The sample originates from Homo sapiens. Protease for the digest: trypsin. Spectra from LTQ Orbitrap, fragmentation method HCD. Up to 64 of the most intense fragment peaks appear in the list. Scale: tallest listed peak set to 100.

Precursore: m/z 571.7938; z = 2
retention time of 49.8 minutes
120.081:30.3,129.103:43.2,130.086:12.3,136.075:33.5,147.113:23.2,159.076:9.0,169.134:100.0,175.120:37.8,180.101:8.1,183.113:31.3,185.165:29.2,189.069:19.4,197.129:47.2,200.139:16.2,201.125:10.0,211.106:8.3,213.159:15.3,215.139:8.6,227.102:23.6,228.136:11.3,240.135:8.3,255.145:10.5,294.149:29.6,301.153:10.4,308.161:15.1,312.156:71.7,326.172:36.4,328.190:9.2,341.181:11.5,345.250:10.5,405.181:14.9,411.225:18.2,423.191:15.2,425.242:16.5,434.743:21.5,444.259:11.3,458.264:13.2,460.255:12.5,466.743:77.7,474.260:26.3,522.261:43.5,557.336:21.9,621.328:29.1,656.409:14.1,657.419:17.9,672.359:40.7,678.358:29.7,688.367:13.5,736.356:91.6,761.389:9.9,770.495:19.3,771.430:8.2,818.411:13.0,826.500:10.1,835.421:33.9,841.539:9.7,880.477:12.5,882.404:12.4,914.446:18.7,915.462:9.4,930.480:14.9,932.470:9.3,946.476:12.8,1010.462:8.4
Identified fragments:
ion	m/z
y_1-H2O	129.103
y_1-NH3	130.086
y_1	147.113
a_2	183.113
b_2	211.106
y_2	294.149
b_3	308.161
int. PVD	312.156
int. VVE	328.190
y_3-H2O	405.181
int. VPVD	411.225
y_3	423.191
y_8-CH4SO^2+	434.743
y_4-CH4SO	458.264
y_8^2+	466.743
b_5	522.261
b_6	621.328
y_6-CH4SO	672.359
y_6	736.356
y_7-CH4SO	771.430
y_7	835.421
y_8	932.470
Assignment: [Gln->pyro-Glu]-QVPVDVVEM[Oxidation]K
Reliability: confident, 99%
Not ruled out: none found
Modifications: cyclisation to pyroglutamate on the N-terminus and oxidation on M9
Elemental formula: C50H83N11O17S
Theoretical neutral mass: 1141.5689 Da
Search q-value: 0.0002
Observed mass: 1141.573 Da